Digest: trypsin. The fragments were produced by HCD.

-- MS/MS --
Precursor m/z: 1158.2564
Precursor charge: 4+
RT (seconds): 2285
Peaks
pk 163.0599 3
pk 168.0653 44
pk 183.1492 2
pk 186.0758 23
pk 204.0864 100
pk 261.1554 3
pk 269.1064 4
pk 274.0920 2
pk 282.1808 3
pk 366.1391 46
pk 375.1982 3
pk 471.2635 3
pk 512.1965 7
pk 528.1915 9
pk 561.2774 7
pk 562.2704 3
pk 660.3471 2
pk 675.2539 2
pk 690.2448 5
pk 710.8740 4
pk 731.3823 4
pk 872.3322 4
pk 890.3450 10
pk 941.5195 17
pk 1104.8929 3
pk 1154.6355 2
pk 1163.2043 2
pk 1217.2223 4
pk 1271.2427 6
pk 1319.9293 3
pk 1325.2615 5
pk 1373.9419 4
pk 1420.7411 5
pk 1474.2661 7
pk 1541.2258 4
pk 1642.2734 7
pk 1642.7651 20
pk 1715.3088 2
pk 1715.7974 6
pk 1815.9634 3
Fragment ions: none made
Peptide matches: unassigned
Measured neutral mass: 4628.996 Da